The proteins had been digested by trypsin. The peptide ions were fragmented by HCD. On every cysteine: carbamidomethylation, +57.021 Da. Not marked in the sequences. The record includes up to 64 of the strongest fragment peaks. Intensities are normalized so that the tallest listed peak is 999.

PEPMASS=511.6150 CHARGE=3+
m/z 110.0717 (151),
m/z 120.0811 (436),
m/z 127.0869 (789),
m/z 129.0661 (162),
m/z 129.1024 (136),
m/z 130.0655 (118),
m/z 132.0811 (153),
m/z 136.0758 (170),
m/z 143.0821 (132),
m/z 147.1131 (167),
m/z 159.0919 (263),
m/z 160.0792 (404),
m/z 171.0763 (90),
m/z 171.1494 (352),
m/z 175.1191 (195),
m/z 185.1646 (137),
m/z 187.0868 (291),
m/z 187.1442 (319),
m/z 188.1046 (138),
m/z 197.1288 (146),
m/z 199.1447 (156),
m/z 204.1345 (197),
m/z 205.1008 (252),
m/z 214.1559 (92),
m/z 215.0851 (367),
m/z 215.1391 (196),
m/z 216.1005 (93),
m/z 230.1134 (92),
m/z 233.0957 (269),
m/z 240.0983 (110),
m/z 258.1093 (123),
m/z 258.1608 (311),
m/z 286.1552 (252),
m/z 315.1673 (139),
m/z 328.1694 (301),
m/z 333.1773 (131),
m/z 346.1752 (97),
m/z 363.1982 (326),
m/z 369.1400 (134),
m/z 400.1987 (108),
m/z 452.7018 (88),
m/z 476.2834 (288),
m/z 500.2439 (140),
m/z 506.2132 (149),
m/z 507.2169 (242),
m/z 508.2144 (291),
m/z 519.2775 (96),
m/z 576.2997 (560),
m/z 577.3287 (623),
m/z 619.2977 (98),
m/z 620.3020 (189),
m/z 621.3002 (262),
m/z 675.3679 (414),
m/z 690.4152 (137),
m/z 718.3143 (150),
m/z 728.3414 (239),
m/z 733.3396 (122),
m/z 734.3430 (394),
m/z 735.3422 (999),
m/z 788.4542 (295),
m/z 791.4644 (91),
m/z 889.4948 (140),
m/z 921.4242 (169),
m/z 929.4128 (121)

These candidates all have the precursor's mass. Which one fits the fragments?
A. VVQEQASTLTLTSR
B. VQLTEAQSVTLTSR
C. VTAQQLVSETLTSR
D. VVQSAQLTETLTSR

Answer: A
The b and y ion matches total 7 for A, 4 for B, 4 for C and 5 for D.

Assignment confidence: 99%
Interpreted peaks:
y1 175.12
y3 363.20
y4 476.28
y5 577.33
y6 690.42
y7 791.46
b2 199.14
y3-NH3 346.18
a2 171.15